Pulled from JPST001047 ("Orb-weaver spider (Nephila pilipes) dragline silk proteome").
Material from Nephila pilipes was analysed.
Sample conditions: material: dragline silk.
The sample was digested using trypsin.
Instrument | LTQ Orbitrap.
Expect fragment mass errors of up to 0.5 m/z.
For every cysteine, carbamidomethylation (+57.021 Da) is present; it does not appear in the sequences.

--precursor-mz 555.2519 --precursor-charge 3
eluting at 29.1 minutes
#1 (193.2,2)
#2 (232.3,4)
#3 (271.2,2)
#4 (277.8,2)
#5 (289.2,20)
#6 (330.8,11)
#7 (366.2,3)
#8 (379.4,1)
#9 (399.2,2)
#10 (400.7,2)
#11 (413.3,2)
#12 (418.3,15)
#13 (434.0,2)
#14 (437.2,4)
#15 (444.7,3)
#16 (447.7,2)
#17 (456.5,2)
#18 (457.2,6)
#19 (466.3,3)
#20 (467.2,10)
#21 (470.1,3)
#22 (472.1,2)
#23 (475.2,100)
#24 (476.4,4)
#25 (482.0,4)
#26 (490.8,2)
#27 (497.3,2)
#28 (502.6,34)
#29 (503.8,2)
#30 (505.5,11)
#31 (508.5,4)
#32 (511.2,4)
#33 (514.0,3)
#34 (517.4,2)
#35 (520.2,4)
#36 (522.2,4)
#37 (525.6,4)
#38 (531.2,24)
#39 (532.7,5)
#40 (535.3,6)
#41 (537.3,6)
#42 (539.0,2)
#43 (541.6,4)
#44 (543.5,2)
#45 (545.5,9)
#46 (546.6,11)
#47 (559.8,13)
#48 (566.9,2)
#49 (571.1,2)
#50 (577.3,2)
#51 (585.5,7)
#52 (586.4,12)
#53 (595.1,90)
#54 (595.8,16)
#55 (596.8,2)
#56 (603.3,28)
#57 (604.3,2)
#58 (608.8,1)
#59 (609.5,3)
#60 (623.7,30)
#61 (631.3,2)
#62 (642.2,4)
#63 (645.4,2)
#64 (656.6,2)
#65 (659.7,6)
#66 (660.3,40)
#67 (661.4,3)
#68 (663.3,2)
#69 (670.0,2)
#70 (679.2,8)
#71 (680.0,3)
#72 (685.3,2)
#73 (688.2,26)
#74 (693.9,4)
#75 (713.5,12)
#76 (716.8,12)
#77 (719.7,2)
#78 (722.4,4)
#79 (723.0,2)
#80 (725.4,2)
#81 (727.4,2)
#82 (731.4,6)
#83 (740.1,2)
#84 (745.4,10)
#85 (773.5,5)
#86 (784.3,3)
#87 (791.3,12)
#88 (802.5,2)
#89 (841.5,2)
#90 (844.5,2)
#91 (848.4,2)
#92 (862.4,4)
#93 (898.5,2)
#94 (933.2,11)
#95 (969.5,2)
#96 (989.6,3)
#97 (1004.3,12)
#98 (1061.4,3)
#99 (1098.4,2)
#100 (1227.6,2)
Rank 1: GYGP[Oxidation]GSGAGAAAAGGAGEGGR (leaning)
Identified fragments:
232.3	y2
289.2	y3
418.3	y4
475.2	y5
546.6	y6
603.3	y7
660.3	y8
330.8	y8 2+
731.4	y9
802.5	y10
437.2	y11 2+
693.9	y18 2+
722.4	y19 2+
535.3	b6
663.3	b8
791.3	b10
862.4	b11
933.2	b12
467.2	b12 2+
1004.3	b13
502.6	b13 2+
1061.4	b14
531.2	b14 2+
559.8	b15 2+
595.1	b16 2+
623.7	b17 2+
688.2	b18 2+
716.8	b19 2+
745.4	b20 2+
457.2	y5-H2O
645.4	b8-H2O
193.2	a2
586.4	b16-H2O 2+ or y7-NH3
713.5	y9-H2O or y19-H2O 2+
476.4	y5 isotope
604.3	y7 isotope
661.4	y8 isotope